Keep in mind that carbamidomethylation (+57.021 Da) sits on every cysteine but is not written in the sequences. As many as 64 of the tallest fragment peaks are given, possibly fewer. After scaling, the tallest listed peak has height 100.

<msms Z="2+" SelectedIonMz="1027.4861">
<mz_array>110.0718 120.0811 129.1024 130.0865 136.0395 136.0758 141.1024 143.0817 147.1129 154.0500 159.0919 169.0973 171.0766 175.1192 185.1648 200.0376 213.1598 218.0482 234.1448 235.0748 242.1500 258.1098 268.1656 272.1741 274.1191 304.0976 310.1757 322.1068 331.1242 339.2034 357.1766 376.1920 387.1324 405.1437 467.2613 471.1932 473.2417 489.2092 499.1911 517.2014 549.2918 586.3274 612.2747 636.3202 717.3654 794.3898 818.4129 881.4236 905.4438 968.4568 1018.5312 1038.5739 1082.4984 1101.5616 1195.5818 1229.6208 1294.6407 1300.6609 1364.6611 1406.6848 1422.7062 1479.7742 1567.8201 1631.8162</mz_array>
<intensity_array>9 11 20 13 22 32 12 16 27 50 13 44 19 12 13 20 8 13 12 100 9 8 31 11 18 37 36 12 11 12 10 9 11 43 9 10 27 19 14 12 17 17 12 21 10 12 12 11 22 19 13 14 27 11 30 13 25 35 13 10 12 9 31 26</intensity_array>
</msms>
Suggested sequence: SM[+15.9949]STPAVAQM[+15.9949]LSTMLYYK - 99%
Monoisotopic mass: 2052.9570 Da
Error: +0.3 ppm
Bond coverage: 12 of 17
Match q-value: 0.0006
Precursor neutral mass: 2052.958 Da
Stretches of unproven order: S1-M2, P5-V7, A8-M10
Peak assignments: 129.1024 = y1-H2O | 130.0865 = y1-NH3 | 136.0758 = immonium Y | 147.1129 = y1 | 171.0766 = b2-CH4SO | 235.0748 = b2 | 242.1500 = internal AVA | 258.1098 = b3-CH4SO | 268.1656 = internal PAV | 304.0976 = b3-H2O | 310.1757 = y2 | 322.1068 = b3 | 339.2034 = internal PAVA | 357.1766 = internal STPA | 405.1437 = b4-H2O | 467.2613 = internal PAVAQ | 473.2417 = y3 | 586.3274 = y4 | 717.3654 = y5 | 818.4129 = y6 | 905.4438 = y7 | 1018.5312 = y8 | 1101.5616 = y9-CH4SO | 1229.6208 = y10-CH4SO | 1300.6609 = y11-CH4SO | 1364.6611 = y11 | 1567.8201 = y14-CH4SO | 1631.8162 = y14

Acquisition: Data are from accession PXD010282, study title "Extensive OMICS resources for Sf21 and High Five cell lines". The study covers Spodoptera frugiperda and Trichoplusia ni. Sample conditions: strain: Sf21; material: cells; extract: tryptic peptides, high pH reversed-phase prefractionated; method: MaxQuant Andromeda peak list, HCD FTMS. The digesting enzyme was trypsin. Fragments with a clear isotope pattern were recalculated as singly charged ions.